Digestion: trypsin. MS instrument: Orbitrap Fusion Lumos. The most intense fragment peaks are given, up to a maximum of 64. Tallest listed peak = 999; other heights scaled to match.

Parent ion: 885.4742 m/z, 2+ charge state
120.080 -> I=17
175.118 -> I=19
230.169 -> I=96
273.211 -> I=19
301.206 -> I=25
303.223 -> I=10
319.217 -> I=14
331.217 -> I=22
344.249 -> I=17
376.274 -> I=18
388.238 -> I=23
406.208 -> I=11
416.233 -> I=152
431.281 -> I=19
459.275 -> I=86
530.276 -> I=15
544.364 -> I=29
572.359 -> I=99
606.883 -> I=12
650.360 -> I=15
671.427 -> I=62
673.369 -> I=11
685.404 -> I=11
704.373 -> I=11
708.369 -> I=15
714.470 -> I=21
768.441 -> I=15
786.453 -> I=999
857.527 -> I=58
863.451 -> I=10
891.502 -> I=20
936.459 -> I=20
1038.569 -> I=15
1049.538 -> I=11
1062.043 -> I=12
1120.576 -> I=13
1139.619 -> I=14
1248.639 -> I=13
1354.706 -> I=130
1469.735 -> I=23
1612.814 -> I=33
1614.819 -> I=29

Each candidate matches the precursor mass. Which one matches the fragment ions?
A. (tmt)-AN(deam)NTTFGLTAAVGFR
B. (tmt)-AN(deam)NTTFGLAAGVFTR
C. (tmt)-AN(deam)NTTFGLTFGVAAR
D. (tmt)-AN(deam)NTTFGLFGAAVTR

B.

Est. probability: 99%
Assigned peaks:
120.080 → F immonium
175.118 → y1
230.169 → cleaved tag
273.211 → a1
301.206 → b1
388.238 → a2
406.208 → y3-NH3
416.233 → b2
530.276 → b3
650.360 → y6
704.373 → y7-NH3
891.502 → y9
936.459 → b7
1038.569 → y10
1049.538 → b8
1120.576 → b9
1139.619 → y11
1248.639 → b11
1354.706 → y13
1469.735 → y14